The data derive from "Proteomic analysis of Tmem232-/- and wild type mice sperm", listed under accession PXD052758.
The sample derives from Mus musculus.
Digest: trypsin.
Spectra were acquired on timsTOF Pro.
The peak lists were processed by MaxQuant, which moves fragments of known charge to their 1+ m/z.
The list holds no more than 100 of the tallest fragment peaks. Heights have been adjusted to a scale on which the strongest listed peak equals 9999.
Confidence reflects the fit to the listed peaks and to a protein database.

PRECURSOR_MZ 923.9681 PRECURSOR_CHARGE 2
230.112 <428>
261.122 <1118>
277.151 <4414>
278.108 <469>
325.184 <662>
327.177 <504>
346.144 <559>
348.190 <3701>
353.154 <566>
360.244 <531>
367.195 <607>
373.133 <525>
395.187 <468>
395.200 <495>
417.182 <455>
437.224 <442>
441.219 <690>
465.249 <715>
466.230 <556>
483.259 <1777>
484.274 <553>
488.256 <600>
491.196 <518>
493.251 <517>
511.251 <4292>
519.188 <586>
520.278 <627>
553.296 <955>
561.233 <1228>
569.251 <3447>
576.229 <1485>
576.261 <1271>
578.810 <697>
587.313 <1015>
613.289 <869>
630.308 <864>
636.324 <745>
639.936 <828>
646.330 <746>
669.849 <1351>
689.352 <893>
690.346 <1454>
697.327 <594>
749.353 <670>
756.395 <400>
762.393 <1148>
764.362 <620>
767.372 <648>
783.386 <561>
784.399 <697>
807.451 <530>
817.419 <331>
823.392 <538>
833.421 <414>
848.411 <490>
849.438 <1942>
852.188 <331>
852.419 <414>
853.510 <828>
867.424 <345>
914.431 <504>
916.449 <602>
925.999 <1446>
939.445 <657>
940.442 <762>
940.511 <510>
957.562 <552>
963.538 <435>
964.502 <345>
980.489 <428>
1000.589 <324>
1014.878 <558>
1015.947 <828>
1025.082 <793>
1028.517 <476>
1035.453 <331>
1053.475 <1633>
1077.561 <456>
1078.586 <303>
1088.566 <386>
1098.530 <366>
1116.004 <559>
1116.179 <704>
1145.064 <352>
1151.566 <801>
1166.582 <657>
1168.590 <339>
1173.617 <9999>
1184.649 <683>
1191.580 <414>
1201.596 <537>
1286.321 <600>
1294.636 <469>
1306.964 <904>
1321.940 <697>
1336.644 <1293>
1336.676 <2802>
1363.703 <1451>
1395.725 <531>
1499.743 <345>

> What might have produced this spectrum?
YLAYYPNLSLEEMLK (prob. 0.99)

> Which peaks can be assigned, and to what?
| m/z | ion |
|---|---|
| 277.151 | b2 |
| 325.184 | int PNL |
| 348.190 | b3 |
| 483.259 | a4 |
| 493.251 | b4-H2O |
| 511.251 | b4 |
| 520.278 | y4 |
| 587.313 | y10(2+) |
| 762.393 | y6 |
| 833.421 | y14-H2O(2+) |
| 849.438 | y7 |
| 980.489 | b8-H2O |
| 1173.617 | y10 |
| 1336.676 | y11 |
| 1499.743 | y12 |

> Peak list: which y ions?
y4, y6, y7, y10, y11 and y12.

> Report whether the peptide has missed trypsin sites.
No, none.